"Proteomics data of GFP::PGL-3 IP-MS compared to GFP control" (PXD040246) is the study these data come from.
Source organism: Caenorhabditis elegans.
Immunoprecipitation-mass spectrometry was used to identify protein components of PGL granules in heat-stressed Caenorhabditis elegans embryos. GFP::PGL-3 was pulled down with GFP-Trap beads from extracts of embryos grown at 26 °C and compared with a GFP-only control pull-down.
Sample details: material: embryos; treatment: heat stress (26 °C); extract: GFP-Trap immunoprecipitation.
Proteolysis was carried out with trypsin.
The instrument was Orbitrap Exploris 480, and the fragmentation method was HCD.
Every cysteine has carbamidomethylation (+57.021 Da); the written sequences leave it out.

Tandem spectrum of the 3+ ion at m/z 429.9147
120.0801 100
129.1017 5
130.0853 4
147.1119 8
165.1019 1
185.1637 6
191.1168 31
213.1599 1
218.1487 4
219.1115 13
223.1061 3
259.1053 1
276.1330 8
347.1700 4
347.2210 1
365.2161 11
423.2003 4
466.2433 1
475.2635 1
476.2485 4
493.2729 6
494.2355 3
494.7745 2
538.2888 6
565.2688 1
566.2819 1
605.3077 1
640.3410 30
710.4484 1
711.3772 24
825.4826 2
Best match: IVSYDHLLSLK
P(correct): 90%
Runners-up: none found
Mods: none | Formula: C60H98N14O17 | Mass error: -0.9 ppm | Intensity explained: 12% | Backbone bonds with an ion: 5 of 10 | Protein's organism: Caenorhabditis elegans | Observed mass: 1286.722 Da | Residues the ladder does not order: I1-V2, H6-L10
Annotation: 147.11 [y1] | 710.45 [y6] | 825.48 [y7] | 494.77 [y8++] | 538.29 [y9++] | 213.16 [b2] | 129.10 [y1-H2O] | 130.09 [y1-NH3] | 347.22 [y6-NH3++] | 185.16 [a2]